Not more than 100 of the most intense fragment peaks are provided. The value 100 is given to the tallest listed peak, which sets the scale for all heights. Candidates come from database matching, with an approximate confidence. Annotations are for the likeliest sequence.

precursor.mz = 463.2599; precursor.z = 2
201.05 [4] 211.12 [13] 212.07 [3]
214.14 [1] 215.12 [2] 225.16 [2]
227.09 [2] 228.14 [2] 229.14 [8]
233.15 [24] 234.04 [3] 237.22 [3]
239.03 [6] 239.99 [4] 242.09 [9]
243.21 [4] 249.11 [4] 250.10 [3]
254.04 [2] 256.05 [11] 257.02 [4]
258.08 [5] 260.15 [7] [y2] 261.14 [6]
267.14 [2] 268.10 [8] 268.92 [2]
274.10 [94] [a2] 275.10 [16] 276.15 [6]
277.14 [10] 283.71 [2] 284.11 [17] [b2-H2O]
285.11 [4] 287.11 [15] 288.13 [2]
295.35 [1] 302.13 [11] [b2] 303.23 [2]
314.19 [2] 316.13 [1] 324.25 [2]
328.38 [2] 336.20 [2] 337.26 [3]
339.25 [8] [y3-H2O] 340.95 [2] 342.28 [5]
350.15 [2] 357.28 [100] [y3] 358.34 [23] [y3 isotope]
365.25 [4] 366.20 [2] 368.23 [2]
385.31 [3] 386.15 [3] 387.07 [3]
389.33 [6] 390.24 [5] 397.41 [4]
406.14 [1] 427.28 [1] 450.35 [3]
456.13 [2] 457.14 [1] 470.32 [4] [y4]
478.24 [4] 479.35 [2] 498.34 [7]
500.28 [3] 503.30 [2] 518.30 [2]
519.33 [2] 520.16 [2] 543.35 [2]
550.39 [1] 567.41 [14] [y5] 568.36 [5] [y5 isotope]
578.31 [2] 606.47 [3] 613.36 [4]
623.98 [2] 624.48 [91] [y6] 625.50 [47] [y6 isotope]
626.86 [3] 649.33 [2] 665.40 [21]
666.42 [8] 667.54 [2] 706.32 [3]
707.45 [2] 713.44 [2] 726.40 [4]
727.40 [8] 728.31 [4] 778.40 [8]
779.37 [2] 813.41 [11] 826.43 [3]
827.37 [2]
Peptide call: DWGPLPLK - 99%
Mods: none
Monoisotopic mass: 924.5069 Da
Precursor mass error: -1.8 ppm
Backbone bonds with an ion: 5 of 7
Neutral mass: 924.505 Da
Peptide ends: one end was not made by the enzyme
Order not fixed by the main ion series: D1-W2, L7-K8

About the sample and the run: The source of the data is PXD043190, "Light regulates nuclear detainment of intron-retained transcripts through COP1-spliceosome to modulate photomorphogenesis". Sample source (organism): Arabidopsis thaliana. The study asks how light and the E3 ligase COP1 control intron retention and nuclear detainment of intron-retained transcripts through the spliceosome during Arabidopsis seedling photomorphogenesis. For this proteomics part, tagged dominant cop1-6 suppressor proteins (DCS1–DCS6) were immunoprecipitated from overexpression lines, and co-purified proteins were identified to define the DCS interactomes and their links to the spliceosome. Experimental condition: genotype: DCS5 overexpression (YFP tag); treatment: immunoprecipitation bait DCS5 (YFP tag). Digestion enzyme: trypsin. Fragmentation by HCD; spectra measured on Orbitrap Fusion. MS2 resolution: low (0.5 m/z tolerance).